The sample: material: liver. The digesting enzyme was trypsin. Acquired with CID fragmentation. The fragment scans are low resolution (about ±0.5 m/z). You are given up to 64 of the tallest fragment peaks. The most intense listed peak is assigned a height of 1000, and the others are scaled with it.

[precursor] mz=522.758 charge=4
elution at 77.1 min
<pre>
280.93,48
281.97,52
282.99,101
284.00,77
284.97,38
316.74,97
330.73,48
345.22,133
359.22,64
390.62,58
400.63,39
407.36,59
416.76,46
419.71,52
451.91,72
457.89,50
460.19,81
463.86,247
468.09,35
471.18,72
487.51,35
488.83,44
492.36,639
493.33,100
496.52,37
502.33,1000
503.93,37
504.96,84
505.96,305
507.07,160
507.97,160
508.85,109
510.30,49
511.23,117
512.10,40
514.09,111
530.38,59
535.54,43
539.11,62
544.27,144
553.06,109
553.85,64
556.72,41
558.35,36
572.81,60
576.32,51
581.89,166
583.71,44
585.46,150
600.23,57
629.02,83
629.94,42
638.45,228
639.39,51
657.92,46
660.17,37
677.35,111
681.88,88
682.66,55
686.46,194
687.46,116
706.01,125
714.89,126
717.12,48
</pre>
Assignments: 460.19: b8++ | 492.36: y8++ | 544.27: b9-H2O++ | 553.06: y4+ or b9++ | 581.89: b10++ | 585.46: y9++ | 629.02: y10++ | 638.45: b11++ | 686.46: y11++ | 714.89: y12++
Call: FHDFLGDSWGILFSH(cam)PR - 70%; alternatively another sequence or form - 30%
Observed mass: 2087.003 Da